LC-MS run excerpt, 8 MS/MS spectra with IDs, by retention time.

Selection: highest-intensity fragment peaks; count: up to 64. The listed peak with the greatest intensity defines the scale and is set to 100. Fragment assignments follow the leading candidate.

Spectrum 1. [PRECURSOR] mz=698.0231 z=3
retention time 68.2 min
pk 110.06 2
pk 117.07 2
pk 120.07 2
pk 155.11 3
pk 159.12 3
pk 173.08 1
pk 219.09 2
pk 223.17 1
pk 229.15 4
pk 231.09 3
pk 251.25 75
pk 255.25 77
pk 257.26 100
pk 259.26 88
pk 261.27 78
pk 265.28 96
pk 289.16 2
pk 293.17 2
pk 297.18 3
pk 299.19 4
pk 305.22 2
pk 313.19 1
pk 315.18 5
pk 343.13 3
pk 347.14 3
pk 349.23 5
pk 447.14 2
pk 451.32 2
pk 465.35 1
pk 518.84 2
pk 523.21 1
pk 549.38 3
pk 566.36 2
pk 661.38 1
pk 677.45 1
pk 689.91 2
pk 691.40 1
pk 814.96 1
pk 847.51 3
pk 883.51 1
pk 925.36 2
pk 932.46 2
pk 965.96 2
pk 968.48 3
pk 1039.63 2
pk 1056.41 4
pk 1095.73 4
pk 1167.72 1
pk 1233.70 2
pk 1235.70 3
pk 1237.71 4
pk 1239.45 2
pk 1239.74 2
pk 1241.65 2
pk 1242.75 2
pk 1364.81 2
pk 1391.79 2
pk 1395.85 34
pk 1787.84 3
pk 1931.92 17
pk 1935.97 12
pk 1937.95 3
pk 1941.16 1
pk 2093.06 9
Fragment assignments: 925.36 is y8, 1056.41 is y9, 518.84 is b4(2+), 1237.71 is b6-NH3, 305.22 is intact tag
Candidates:
- (+304.21)-AK(+304.21)IDMSSNNGC(+57.02)MR [highly likely]
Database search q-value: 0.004
Observed mass: 2091.047 Da
Stretches of unproven order: A1-D4, S6-R13

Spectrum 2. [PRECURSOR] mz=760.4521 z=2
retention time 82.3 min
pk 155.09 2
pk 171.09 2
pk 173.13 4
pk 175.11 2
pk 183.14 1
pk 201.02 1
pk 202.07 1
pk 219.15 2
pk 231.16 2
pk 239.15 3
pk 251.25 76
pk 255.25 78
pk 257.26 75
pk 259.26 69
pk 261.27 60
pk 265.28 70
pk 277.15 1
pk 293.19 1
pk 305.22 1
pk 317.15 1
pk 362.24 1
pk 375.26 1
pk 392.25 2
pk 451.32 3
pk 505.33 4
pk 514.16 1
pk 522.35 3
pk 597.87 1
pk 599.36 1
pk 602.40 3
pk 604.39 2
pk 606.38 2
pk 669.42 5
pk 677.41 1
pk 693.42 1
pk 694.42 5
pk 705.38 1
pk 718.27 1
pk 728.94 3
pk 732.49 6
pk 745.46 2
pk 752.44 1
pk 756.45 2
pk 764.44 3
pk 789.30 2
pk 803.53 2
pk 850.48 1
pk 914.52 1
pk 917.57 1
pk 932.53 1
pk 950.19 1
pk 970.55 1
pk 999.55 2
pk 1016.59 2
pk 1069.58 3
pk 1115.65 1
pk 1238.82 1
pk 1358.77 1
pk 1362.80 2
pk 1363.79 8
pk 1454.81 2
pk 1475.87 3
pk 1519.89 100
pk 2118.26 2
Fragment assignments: 451.32 is y1, 522.35 is y2, 669.42 is y3, 756.45 is y4, 914.52 is y6, 505.33 is b2, 606.38 is b3, 693.42 is b4, 764.44 is b5, 1069.58 is b8, 1519.89 is precursor
Candidates:
- (+304.21)-TVTSASFAK(+304.21) [highly likely]
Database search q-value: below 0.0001
Observed mass: 1518.890 Da
Stretches of unproven order: T1-V2

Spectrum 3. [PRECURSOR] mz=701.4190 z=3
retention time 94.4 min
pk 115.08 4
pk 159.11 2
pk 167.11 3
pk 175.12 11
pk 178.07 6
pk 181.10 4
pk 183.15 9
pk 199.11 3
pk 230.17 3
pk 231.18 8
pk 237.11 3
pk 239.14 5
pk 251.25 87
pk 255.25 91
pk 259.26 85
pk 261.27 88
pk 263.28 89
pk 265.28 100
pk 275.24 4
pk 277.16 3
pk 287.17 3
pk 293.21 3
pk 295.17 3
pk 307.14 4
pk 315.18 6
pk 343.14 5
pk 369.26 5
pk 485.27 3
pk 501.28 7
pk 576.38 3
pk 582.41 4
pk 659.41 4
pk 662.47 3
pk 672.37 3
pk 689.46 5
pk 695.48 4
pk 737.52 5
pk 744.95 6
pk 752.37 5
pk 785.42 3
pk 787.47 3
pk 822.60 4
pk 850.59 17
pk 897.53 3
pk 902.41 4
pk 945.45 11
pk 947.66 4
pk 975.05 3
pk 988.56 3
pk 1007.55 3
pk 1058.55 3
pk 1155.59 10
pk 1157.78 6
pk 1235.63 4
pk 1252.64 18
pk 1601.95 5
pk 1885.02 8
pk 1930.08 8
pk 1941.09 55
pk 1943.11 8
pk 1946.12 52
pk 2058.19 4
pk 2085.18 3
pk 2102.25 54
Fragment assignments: 175.12 is y1, 501.28 is y4, 785.42 is y7, 945.45 is y8, 1058.55 is y9, 1155.59 is y10, 1252.64 is y11, 737.52 is b1, 369.26 is b1(2+), 850.59 is b2, 947.66 is b3, 1157.78 is b5, 659.41 is b6(2+), 744.95 is b8(2+), 1601.95 is b9, 1235.63 is y11-NH3, 822.60 is a2, 2102.25 is precursor
Candidates:
- (+304.21)-K(+304.21)LPPIC(+57.02)NGLPTQR [highly likely]
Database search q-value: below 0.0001
Observed mass: 2101.235 Da
Stretches of unproven order: N7-G8, P10-Q12

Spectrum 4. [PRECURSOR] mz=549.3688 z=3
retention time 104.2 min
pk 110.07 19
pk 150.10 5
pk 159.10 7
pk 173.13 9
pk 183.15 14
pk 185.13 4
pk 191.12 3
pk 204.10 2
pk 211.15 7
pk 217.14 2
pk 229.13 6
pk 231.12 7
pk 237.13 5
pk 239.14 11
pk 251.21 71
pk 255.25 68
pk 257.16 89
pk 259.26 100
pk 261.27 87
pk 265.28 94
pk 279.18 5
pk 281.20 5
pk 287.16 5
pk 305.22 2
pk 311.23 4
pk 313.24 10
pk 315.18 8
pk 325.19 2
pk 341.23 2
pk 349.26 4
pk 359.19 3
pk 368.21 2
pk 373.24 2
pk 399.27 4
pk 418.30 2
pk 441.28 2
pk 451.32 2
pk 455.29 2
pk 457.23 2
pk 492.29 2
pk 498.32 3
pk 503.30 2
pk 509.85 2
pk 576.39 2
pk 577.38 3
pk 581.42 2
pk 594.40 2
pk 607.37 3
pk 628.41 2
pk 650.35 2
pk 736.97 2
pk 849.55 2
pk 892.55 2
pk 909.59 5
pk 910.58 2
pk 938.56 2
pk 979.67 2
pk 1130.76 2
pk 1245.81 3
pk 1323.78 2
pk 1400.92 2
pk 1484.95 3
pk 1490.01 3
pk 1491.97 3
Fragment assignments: 628.41 is y5, 909.59 is y8, 509.85 is b4(2+), 1245.81 is b6, 892.55 is y8-NH3, 305.22 is intact tag
Candidates:
- (+304.21)-K(+304.21)PIALNIIR [highly likely]
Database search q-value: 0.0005
Observed mass: 1645.085 Da
Stretches of unproven order: P2-A4, L5-N6, I7-R9

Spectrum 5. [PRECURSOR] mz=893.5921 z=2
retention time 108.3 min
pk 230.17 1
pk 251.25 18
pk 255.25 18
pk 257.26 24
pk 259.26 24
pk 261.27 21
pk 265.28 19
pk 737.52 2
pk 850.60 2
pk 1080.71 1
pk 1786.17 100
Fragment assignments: 737.52 is b1, 850.60 is b2, 1080.71 is b4, 1786.17 is precursor
Candidates:
- (+304.21)-K(+304.21)LMVALAK(+304.21) [highly likely]
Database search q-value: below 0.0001
Observed mass: 1785.170 Da
Stretches of unproven order: M3-V4, A5-K8

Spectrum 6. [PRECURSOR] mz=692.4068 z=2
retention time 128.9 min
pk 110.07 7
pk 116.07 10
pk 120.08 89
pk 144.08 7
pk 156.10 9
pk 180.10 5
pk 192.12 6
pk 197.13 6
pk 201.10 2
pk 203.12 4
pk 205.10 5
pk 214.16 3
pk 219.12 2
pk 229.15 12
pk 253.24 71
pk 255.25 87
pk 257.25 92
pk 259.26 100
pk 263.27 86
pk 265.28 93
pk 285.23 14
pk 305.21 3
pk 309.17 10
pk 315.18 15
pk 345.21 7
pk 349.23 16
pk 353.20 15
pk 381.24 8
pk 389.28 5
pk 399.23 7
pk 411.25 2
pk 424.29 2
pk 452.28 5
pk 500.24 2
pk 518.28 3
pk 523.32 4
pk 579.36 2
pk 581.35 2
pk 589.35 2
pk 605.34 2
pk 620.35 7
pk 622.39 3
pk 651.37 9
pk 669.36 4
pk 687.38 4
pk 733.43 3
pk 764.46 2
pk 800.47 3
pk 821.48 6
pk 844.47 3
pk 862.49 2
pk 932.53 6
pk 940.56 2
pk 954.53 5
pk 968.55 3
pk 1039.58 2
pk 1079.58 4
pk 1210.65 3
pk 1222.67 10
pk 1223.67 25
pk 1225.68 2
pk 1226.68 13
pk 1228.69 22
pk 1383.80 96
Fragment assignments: 620.35 is y6, 733.43 is y7, 932.53 is y9, 452.28 is b1, 523.32 is b2, 651.37 is b3, 764.46 is b4, 821.48 is b5, 968.55 is b6, 1039.58 is b7, 399.23 is y4-NH3, 844.47 is y8-NH3, 1079.58 is b8-NH3, 424.29 is a1, 1383.80 is precursor, 120.08 is immonium F, 305.21 is intact tag
Candidates:
- (+304.21)-FAQLGFAGLR [highly likely]
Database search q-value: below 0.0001
Observed mass: 1382.799 Da
Stretches of unproven order: G8-R10

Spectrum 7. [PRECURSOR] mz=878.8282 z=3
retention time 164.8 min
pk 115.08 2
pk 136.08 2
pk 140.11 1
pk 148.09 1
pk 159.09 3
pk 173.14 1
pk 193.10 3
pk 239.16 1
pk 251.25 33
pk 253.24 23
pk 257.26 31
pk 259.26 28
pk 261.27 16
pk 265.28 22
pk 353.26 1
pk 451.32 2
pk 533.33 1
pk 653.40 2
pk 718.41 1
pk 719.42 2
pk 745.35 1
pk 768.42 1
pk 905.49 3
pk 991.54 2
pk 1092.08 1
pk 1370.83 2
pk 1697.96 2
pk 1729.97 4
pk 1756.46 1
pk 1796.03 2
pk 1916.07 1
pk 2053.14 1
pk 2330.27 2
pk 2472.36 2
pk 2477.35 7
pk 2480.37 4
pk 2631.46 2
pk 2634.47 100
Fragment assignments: 451.32 is y1, 653.40 is y3, 768.42 is y4, 1370.83 is y7, 1729.97 is y10, 1916.07 is y11, 533.33 is b2, 719.42 is b4, 905.49 is b5, 1796.03 is b10, 991.54 is b12(2+), 2053.14 is b13, 2634.47 is precursor, 159.09 is immonium W
Candidates:
- (+304.21)-IDSVWPFDK(+304.21)VADAMK(+304.21) [highly likely]
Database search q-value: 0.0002
Observed mass: 2633.463 Da
Stretches of unproven order: I1-D2, S3-V4, P6-D8, K9-V10

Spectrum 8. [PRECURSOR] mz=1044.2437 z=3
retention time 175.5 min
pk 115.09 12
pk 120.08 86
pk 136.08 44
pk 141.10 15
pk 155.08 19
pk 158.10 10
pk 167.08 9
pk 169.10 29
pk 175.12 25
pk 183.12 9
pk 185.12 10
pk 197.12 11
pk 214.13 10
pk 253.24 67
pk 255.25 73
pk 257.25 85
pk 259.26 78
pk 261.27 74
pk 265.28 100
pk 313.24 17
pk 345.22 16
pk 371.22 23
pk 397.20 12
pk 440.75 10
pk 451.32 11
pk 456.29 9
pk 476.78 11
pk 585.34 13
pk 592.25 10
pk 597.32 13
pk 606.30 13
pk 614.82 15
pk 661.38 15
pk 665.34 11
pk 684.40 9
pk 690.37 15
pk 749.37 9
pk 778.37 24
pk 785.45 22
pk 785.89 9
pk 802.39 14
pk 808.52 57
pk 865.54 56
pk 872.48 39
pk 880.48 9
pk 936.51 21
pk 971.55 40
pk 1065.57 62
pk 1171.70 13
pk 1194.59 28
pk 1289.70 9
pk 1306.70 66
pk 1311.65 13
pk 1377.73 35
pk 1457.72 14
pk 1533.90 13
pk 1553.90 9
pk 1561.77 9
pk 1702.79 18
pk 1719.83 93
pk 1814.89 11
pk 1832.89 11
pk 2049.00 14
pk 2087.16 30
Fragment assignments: 451.32 is y1, 808.52 is y4, 865.54 is y5, 785.45 is y11(2+), 661.38 is b3, 936.51 is b5, 1065.57 is b6, 1306.70 is b8, 1377.73 is b9, 2049.00 is b15-NH3, 592.25 is int PEFMS, 120.08 is immonium F
Candidates:
- (+304.21)-QDIFQEQLAAIPEFMSLGPLFK(+304.21) [highly likely]
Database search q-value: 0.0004
Observed mass: 3129.709 Da
Stretches of unproven order: Q1-I3, F4-Q5, Q7-L8, A10-I11, P12-L17, P19-F21
Probably mixed in: (+304.21)-VFQSNANYTENFIQSIVSTVEPALR [z=3] - 456.29 is y4, 585.34 is y5, 684.40 is y6, 872.48 is y8, 880.48 is b5, 971.55 is y9, 1719.83 is b12

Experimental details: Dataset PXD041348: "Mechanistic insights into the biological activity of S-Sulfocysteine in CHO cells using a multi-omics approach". Species sampled: Cricetulus griseus. Experimental condition: run type: fraction series; strain: CHO-K1 GS; material: cells; extract: tryptic peptides, high pH reversed-phase fraction; fraction: fraction 4. Proteolytic enzyme: trypsin. The instrument was timsTOF Pro.